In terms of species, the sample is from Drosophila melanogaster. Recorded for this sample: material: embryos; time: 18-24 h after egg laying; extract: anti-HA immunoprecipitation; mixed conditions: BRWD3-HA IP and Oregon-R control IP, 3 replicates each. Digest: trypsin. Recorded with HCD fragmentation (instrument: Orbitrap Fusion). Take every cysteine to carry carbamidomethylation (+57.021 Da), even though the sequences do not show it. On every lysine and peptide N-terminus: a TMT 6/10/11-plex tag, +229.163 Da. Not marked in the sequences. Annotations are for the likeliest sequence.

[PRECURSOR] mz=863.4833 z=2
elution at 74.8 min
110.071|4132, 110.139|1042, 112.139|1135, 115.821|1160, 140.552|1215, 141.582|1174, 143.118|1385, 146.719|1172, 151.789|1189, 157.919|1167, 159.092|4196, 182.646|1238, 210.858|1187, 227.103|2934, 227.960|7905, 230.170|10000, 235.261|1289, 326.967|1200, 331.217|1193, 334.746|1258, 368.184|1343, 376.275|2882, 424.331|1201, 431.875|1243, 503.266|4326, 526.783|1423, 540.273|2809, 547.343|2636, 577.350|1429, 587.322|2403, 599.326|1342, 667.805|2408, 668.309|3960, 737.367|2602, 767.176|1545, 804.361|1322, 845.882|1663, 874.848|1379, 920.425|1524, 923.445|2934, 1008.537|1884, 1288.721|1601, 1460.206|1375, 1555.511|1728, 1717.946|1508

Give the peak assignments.
y1+ 376.275, y3+ 577.350, b1+ 331.217, b3+ 503.266, b5+ 737.367, b6+ 923.445, immonium W 159.092, whole tag 230.170

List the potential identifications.
TGDYAWIISNK
Confidence: 99%
Competing matches: -

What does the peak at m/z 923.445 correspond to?
The identity of the m/z 923.445 peak is b6+: the first 6 residues (TGDYAW), charge 1+.

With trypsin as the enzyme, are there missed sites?
Zero.

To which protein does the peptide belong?
Probable ribosome production factor 1 (CG6712, Q9VKB4), residues 372 to 382.

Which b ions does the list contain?
b1, b3, b5 and b6.